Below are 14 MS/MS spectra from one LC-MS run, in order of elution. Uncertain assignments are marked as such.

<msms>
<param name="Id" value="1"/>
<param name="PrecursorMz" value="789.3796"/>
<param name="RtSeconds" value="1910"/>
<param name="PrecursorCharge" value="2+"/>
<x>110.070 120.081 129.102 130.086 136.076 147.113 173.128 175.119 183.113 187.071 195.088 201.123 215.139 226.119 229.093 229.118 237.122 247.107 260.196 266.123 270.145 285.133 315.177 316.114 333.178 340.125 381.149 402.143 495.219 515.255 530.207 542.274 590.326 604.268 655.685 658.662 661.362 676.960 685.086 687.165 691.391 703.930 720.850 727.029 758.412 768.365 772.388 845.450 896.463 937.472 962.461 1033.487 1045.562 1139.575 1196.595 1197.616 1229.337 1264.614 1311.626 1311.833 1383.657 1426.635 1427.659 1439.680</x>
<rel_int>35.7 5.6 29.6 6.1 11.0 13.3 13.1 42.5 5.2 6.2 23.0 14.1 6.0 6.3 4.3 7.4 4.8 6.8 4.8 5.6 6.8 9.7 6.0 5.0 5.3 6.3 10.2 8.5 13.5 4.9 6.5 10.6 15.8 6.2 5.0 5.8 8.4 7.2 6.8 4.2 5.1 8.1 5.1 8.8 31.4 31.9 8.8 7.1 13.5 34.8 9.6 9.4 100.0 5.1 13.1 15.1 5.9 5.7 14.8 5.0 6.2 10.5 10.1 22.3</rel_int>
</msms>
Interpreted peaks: 175.12 (y1 +R) | 542.27 (y4 +FYG) | 768.37 (y6 +PE) | 896.46 (y7 +K) | 1139.58 (y10 +GSV) | 1196.60 (y11 +G) | 1311.63 (y12 +D) | 1439.68 (y14 +GA) | 195.09 (b2 +HG) | 266.12 (b3 +A) | 381.15 (b4 +D) | 110.07 (imm(H)) | 120.08 (imm(F)) | 136.08 (imm(Y))
Potential peptides:
1) HGADGGSVKPEFYGR isolated at M+1: 99%

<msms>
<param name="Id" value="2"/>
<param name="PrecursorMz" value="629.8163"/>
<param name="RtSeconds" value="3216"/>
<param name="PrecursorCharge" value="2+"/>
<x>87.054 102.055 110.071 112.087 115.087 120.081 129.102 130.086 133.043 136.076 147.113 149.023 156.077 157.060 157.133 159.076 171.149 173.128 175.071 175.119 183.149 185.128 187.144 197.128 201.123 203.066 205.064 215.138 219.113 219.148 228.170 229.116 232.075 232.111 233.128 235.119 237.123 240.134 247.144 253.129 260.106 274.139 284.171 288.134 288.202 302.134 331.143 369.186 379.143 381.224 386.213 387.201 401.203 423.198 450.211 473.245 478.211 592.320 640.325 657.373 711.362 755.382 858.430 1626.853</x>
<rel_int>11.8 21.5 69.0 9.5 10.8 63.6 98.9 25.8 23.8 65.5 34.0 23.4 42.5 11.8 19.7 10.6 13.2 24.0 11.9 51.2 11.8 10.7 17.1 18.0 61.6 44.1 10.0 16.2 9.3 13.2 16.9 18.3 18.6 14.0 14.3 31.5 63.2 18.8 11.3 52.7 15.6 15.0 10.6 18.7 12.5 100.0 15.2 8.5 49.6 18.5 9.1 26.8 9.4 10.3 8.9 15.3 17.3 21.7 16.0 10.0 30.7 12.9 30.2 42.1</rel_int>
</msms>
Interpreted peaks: 156.08 (y1 +H) | 253.13 (y2 +P) | 381.22 (y3 +K) | 640.33 (y5 +C(+57.02)V) | 711.36 (y6 +A) | 858.43 (y7 +F) | 203.07 (b2 +SD) | 302.13 (b3 +V) | 401.20 (b4 +V) | 235.12 (y2-H2O) | 175.07 (a2) | 274.14 (a3) | 331.14 (internal AC(+57.02)V) | 379.14 (internal FAC(+57.02)) | 478.21 (internal VFAC(+57.02)) | 110.07 (imm(H)) | 120.08 (imm(F)) | 133.04 (imm(C(cam)))
Potential peptides:
1) SDVVFAC(+57.02)VKPH: 99%

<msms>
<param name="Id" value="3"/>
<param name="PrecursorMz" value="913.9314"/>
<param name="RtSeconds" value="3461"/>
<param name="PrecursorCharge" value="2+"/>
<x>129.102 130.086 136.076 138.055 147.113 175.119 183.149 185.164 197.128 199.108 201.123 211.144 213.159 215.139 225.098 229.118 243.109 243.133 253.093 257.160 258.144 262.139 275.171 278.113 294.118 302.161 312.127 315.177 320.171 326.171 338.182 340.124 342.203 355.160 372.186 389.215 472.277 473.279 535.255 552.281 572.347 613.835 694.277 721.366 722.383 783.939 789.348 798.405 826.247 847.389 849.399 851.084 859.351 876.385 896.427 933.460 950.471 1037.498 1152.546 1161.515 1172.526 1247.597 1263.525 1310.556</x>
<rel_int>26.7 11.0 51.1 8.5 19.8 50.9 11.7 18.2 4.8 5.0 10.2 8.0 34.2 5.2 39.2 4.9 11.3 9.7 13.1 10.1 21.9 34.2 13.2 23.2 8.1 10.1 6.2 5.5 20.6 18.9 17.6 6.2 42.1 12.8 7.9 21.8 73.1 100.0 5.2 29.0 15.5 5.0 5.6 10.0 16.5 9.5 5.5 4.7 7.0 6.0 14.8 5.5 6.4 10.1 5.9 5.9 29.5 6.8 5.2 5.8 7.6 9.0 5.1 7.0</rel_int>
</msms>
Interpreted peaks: 147.11 (y1 +K) | 275.17 (y2 +Q) | 389.22 (y3 +N) | 552.28 (y4 +Y) | 722.38 (y6 +GL) | 950.47 (y8 +PM) | 1037.50 (y9 +S) | 201.12 (b2 +IS) | 338.18 (b3 +H) | 789.35 (b7) | 876.39 (b8 +S) | 129.10 (y1-H2O) | 130.09 (y1-NH3) | 257.16 (y2-H2O) | 258.14 (y2-NH3) | 372.19 (y3-NH3) | 535.26 (y4-NH3) | 933.46 (y8-NH3) | 320.17 (b3-H2O) | 859.35 (b8-NH3) | 294.12 (internal SHS-H2O) | 312.13 (internal SHS) | 136.08 (imm(Y))
Potential peptides:
1) ISHSSYNSPMGLYNQK isolated at M+1: 99%

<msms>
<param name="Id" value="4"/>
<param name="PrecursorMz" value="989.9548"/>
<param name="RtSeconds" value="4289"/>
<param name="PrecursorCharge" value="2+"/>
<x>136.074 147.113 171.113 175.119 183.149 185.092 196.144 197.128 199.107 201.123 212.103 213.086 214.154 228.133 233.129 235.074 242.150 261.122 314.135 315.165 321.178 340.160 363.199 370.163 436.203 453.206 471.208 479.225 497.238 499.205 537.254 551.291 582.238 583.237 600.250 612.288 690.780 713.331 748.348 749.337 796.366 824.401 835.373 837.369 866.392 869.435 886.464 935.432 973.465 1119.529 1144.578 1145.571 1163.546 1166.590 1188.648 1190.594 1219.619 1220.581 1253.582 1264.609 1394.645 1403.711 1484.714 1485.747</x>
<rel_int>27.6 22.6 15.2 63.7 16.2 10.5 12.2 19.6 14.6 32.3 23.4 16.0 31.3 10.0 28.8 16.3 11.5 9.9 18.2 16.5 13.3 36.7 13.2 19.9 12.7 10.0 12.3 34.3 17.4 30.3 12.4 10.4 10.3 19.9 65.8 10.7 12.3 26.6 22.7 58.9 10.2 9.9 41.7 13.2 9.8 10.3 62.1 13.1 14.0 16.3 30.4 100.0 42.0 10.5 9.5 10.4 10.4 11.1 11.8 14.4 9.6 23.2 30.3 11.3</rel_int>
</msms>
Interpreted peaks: 147.11 (y1 +K) | 321.18 (y3 +SS) | 436.20 (y4 +D) | 537.25 (y5 +T) | 749.34 (y7 +PN(+0.98)) | 935.43 (y9 +VS) | 1145.57 (y11 +PI) | 1484.71 (y14 +PNQ) | 824.40 (y15++ +Y) | 235.07 (b2 +M(+15.99)S) | 1166.59 (b11-CH4SO) | 314.14 (internal PN(+0.98)T) | 340.16 (internal PNQ) | 136.07 (imm(Y))
Potential peptides:
1) M(+15.99)SPYPNQPIVSPN(+0.98)TDSSK: 50%

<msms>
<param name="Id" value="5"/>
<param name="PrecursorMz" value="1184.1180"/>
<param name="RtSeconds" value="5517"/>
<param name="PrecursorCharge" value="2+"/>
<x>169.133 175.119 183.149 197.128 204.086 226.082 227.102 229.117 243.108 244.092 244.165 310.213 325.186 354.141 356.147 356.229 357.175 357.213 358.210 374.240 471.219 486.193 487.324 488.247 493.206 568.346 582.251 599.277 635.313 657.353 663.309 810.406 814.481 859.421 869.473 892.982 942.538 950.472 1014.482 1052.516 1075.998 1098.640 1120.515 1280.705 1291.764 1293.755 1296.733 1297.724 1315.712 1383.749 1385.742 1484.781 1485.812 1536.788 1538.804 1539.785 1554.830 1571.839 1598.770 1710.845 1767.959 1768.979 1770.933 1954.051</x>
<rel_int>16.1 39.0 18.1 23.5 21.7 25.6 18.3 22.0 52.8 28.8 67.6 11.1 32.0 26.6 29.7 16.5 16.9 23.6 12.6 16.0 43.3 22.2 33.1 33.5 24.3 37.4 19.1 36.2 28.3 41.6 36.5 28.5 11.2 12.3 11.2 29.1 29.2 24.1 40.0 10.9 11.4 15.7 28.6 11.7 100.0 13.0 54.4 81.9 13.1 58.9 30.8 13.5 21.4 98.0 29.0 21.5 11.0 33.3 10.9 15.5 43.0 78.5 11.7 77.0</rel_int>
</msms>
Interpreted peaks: 374.24 (y3 +QVK) | 487.32 (y4 +I) | 814.48 (y7 +NNV) | 942.54 (y8 +Q) | 1098.64 (y10 +GV) | 1296.73 (y12 +PT) | 1383.75 (y13 +S) | 1484.78 (y14 +T) | 1571.84 (y15 +S) | 1767.96 (y17 +PV) | 229.12 (b2 +LD) | 357.18 (b3 +Q) | 471.22 (b4 +N) | 599.28 (b5 +Q) | 356.23 (y3-H2O) | 357.21 (y3-NH3) | 1554.83 (y15-NH3) | 582.25 (b5-NH3) | 1052.52 (b10-H2O) | 325.19 (internal QPV) | 486.19 (internal DQNQ)
Potential peptides:
1) LDQNQPVSTSPTGVQNNVIQVK isolated at M+1: 99%

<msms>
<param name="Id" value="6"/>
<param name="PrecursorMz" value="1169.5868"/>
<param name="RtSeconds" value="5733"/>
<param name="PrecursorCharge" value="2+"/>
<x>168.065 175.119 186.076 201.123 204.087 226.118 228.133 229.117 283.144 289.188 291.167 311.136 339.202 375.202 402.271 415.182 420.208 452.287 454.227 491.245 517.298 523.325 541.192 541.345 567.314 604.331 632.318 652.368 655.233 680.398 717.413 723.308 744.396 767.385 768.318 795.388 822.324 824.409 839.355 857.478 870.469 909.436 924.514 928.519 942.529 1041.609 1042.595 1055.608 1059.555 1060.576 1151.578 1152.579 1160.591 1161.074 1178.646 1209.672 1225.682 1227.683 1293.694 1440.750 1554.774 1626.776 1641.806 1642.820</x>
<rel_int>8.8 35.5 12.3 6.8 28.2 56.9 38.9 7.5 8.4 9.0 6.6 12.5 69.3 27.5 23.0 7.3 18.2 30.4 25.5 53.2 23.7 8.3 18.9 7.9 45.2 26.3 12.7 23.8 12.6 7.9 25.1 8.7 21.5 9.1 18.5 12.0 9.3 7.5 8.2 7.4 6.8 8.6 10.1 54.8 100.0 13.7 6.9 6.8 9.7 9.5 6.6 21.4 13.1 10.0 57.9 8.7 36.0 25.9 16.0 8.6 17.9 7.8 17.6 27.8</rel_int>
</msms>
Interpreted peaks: 175.12 (y1 +R) | 744.40 (y6) | 857.48 (y7 +L) | 928.52 (y8 +A) | 1041.61 (y9 +I) | 1178.65 (y10 +H) | 1293.69 (y11 +D) | 1440.75 (y12 +F) | 1554.77 (y13 +N) | 1641.81 (y14 +S) | 1160.59 (parent-NH3++) | 1642.82 (y14 13C)
Potential peptides:
1) QSIETHSNFDHIALAQQLER isolated at M+1: 99%

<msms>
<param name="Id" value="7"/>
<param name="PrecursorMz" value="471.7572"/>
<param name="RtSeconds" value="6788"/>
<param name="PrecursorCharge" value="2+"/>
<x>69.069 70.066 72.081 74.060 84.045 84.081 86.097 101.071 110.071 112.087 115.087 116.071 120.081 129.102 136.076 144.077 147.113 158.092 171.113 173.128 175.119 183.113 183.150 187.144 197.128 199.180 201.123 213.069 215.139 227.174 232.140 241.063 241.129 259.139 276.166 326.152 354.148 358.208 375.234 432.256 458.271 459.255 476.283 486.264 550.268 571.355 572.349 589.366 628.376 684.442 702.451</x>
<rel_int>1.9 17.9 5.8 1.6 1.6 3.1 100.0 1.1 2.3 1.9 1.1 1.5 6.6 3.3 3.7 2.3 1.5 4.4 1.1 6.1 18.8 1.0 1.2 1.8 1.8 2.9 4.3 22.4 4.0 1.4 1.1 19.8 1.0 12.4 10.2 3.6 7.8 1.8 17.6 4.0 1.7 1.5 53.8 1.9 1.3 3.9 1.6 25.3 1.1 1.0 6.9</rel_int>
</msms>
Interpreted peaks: 175.12 (y1 +R) | 276.17 (y2 +T) | 375.23 (y3 +V) | 476.28 (y4 +T) | 589.37 (y5 +L) | 702.45 (y6 +I) | 241.06 (b2 +C(+39.99)P) | 354.15 (b3 +I) | 158.09 (y1-NH3) | 259.14 (y2-NH3) | 358.21 (y3-NH3) | 458.27 (y4-H2O) | 459.26 (y4-NH3) | 571.36 (y5-H2O) | 684.44 (y6-H2O) | 550.27 (b5-H2O) | 213.07 (a2) | 326.15 (a3) | 173.13 (internal TV-CO) | 183.11 (internal TV-H2O) | 187.14 (internal LT-CO) | 197.13 (internal LT-H2O) | 199.18 (internal IL-CO) | 201.12 (internal TV) | 215.14 (internal LT) | 227.17 (internal IL) | 70.07 (imm(P)) | 72.08 (imm(V)) | 74.06 (imm(T)) | 86.10 (imm(L/I)) | 112.09 (imm(R-NH3))
Potential peptides:
1) C(+39.99)PILTVTR: 75%

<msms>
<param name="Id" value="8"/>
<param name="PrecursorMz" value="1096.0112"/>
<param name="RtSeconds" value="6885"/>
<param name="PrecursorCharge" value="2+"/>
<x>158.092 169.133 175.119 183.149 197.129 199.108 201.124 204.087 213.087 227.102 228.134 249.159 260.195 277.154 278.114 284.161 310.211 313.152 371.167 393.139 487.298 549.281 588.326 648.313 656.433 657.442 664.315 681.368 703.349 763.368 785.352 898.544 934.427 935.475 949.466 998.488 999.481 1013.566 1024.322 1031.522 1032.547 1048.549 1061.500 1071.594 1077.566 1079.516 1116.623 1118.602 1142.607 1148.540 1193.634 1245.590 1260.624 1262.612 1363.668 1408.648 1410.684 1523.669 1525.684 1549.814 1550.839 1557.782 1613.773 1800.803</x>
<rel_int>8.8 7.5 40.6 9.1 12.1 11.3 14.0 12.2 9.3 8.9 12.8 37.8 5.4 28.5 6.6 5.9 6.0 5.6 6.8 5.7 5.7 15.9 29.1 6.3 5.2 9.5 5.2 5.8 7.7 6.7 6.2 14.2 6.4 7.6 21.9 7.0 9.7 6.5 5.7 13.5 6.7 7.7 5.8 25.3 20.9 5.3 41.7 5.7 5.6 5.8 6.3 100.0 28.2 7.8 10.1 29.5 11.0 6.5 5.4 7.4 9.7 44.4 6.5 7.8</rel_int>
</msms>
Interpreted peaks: 175.12 (y1 +R) | 588.33 (y4 +YIH) | 703.35 (y5 +D) | 1061.50 (y8 +QTE) | 1148.54 (y9 +S) | 1245.59 (y10 +P) | 1408.65 (y11 +Y) | 1523.67 (y12 +D) | 1800.80 (y14 +NY) | 277.15 (b2 +YI) | 158.09 (y1-NH3) | 249.16 (a2) | 313.15 (internal PSQ) | 393.14 (internal NYD)
Potential peptides:
1) YIINYDYPSQTEDYIHR isolated at M+1: 98%

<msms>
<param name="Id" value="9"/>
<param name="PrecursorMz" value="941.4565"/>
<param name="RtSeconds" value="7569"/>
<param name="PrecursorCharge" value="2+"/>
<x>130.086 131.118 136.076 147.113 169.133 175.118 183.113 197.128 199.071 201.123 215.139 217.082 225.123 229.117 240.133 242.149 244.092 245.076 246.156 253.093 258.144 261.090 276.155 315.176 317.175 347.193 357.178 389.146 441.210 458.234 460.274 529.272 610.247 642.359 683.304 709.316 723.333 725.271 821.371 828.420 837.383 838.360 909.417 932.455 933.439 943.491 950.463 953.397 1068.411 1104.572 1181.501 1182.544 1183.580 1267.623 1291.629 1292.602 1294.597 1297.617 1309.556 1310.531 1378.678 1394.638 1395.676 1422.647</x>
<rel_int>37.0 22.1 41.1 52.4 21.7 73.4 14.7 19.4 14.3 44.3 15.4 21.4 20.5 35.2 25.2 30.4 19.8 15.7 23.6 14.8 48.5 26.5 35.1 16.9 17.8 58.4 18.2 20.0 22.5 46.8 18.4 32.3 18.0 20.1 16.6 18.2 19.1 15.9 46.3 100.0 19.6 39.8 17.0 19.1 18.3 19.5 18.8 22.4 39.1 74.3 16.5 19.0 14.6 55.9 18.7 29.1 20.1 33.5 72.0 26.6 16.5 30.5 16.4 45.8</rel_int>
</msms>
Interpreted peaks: 147.11 (y1 +K) | 276.16 (y2 +E) | 347.19 (y3 +A) | 460.27 (y4 +L) | 932.46 (y8) | 1297.62 (y11 +DHL) | 242.15 (b2 +LQ) | 357.18 (b3 +N(+0.98)) | 837.38 (b7) | 950.46 (b8 +L) | 1309.56 (b11 +EDD) | 1422.65 (b12 +L) | 130.09 (y1-NH3) | 258.14 (y2-H2O) | 1378.68 (y12-H2O) | 225.12 (b2-NH3) | 933.44 (b8-NH3) | 1394.64 (a12)
Potential peptides:
1) LQN(+0.98)EVDHLEDDLLAEK: 99%

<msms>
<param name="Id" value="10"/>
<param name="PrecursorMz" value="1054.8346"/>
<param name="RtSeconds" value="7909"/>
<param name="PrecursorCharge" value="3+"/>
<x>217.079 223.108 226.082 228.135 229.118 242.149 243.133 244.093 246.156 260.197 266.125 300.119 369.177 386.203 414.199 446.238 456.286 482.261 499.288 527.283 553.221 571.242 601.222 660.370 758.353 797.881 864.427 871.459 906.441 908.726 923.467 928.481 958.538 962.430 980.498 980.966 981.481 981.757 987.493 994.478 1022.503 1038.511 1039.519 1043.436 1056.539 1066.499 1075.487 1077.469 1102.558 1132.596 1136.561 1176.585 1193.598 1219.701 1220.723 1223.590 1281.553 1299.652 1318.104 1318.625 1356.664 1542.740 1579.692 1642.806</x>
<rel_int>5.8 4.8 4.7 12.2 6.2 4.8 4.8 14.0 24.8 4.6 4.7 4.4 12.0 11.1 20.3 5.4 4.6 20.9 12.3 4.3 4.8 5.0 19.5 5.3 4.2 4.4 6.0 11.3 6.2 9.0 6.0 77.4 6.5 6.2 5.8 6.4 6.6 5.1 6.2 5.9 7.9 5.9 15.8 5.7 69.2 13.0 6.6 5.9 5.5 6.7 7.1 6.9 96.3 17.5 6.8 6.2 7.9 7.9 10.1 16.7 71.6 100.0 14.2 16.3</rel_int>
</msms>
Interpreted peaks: 246.16 (y2 +AR) | 446.24 (y4 +AE) | 660.37 (y6 +TL) | 871.46 (y8 +PN) | 928.48 (y9 +G) | 1056.54 (y10 +Q) | 1193.60 (y11 +H) | 1356.66 (y12 +Y) | 1542.74 (y13 +W) | 414.20 (b4) | 527.28 (b5 +I) | 1039.52 (y10-NH3) | 1176.59 (y11-NH3) | 386.20 (a4) | 499.29 (a5) | 226.08 (internal EN-H2O) | 228.14 (internal NI) | 244.09 (internal EN) | 266.13 (internal HQ)
Potential peptides:
1) LGENISTDTVGDDTTVWYHQGPNTLAEAR isolated at M+2: 90%

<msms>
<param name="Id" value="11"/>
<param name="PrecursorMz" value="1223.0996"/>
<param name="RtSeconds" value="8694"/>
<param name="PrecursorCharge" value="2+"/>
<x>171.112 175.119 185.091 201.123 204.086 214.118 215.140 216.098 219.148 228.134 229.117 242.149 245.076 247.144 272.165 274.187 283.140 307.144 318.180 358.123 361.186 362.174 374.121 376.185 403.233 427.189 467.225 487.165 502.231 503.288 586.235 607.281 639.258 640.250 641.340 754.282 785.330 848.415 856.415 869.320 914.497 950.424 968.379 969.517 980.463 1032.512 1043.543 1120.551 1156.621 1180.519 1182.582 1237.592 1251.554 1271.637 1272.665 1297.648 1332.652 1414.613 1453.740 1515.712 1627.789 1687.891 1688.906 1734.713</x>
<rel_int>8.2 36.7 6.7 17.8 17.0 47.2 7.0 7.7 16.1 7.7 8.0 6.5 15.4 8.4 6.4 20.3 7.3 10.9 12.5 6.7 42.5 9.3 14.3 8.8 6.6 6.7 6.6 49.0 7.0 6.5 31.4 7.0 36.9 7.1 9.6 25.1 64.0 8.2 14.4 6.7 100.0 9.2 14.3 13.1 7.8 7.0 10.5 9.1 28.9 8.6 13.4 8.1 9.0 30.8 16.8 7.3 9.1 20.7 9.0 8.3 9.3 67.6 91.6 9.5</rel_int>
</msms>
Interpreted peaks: 503.29 (y4) | 856.42 (y7 +SEH) | 969.52 (y8 +I) | 1297.65 (y11 +DNV) | 214.12 (b2 +VN) | 361.19 (b3 +F)
Potential peptides:
1) VNFVETENTLDNVISEHVEQK isolated at M+1: 60%

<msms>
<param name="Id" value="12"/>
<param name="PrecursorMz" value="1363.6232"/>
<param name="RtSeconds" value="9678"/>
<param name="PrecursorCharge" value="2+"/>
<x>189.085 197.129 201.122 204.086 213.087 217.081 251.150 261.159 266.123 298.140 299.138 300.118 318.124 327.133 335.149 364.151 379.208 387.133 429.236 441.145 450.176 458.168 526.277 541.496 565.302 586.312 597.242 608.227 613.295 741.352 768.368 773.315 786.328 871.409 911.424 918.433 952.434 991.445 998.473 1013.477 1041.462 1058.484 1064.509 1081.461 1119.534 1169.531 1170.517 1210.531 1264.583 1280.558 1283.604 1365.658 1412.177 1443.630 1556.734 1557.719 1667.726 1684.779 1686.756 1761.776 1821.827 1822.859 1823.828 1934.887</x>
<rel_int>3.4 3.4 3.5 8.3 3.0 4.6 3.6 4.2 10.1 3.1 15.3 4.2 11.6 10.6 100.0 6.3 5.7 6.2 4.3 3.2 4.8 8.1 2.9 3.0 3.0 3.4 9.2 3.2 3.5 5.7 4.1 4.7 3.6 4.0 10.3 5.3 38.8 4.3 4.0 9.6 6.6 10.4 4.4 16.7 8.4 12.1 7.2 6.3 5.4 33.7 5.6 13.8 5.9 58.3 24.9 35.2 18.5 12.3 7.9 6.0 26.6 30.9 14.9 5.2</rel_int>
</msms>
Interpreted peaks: 335.15 (y2 +C(+57.02)R) | 450.18 (y3 +D) | 597.24 (y4 +F) | 952.43 (y8) | 1081.46 (y9 +E) | 1280.56 (y11 +AQ) | 1443.63 (y12 +Y) | 1556.73 (y13 +L) | 1684.78 (y14 +Q) | 1821.83 (y15 +H) | 911.42 (y15++) | 1934.89 (y16 +I) | 327.13 (b2 +YY) | 1041.46 (b8) | 1169.53 (b9 +Q) | 318.12 (y2-NH3) | 1667.73 (y14-NH3) | 773.32 (b6-H2O) | 1264.58 (b10-H2O) | 299.14 (a2) | 1013.48 (a8) | 189.09 (internal TS) | 217.08 (internal SE) | 251.15 (internal IH) | 261.16 (internal FI) | 266.12 (internal HQ) | 364.15 (internal SEF) | 379.21 (internal IHQ) | 526.28 (internal FIHQ)
Potential peptides:
1) YYTSEFIHQLYAQEGQGIFDC(+57.02)R isolated at M+1: 99%

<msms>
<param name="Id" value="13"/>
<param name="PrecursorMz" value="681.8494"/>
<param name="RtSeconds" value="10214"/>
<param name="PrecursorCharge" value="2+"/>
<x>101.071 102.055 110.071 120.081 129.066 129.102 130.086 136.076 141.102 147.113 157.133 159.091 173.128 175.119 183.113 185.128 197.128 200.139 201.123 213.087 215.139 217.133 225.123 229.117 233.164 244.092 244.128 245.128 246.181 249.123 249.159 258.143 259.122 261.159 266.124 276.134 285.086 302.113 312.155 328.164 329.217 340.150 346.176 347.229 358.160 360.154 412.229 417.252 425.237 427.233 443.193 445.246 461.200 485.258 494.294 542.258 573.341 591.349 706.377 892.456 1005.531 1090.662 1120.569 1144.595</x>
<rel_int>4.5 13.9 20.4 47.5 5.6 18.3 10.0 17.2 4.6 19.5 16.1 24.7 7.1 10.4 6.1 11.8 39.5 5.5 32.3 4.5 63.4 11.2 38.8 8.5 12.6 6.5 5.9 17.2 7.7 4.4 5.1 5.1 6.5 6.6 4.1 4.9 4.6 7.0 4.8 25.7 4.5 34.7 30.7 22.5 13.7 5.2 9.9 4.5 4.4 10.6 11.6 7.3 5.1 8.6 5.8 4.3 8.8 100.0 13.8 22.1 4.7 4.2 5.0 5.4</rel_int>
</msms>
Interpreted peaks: 147.11 (y1 +K) | 246.18 (y2 +V) | 347.23 (y3 +T) | 494.29 (y4 +F) | 591.35 (y5 +P) | 706.38 (y6 +D) | 892.46 (y7 +W) | 1005.53 (y8 +I) | 1120.57 (y9 +D) | 358.16 (b3 +ELD) | 129.10 (y1-H2O) | 130.09 (y1-NH3) | 329.22 (y3-H2O) | 573.34 (y5-H2O) | 225.12 (b2-H2O) | 340.15 (b3-H2O) | 102.06 (a1) | 215.14 (a2) | 173.13 (internal TV-CO) | 183.11 (internal TV-H2O) | 201.12 (internal TV) | 213.09 (internal DP) | 217.13 (internal PF-CO) | 229.12 (internal LD) | 245.13 (internal PF) | 249.12 (internal FT) | 302.11 (internal WD) | 328.16 (internal PFT-H2O) | 346.18 (internal PFT) | 360.15 (internal DPF) | 445.25 (internal PFTV) | 461.20 (internal DPFT) | 120.08 (imm(F)) | 159.09 (imm(W))
Potential peptides:
1) ELDIWDPFTVK: 75%

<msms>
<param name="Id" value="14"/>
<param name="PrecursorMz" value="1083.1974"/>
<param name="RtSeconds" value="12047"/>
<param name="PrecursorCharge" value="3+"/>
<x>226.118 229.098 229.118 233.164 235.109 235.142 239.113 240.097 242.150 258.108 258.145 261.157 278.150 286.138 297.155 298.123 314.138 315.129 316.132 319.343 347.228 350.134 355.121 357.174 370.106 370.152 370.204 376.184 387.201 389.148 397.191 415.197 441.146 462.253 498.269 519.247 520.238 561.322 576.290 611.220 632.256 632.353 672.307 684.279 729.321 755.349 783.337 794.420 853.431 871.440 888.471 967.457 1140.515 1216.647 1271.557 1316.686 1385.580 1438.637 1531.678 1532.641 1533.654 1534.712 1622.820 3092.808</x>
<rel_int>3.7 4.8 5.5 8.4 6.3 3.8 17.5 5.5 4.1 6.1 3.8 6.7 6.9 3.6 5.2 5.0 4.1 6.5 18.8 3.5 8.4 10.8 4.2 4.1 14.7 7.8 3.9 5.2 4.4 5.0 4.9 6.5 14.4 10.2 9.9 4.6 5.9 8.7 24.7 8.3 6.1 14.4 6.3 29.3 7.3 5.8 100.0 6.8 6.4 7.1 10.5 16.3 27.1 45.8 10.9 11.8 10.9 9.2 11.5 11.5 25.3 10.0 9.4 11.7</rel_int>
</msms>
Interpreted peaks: 347.23 (y3 +SIK) | 462.25 (y4 +D) | 561.32 (y5 +V) | 632.35 (y6 +A) | 888.47 (y8 +QQ) | 1216.65 (y11 +SQL) | 1622.82 (y15) | 239.11 (b2 +TH) | 370.15 (b3 +M) | 684.28 (b6 +QDA) | 783.34 (b7 +V) | 871.44 (y8-NH3) | 755.35 (a7) | 258.15 (internal LSG) | 286.14 (internal DAV) | 315.13 (internal QDA) | 316.13 (internal PMS) | 370.20 (internal QLQ) | 415.20 (internal VPMS)
Potential peptides:
1) THMQDAVPMSVGQELSGYVSQLQQAVDSIK isolated at M+1: 85%

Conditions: Origin (species): Schistosoma mansoni. Protein digestion was performed with trypsin.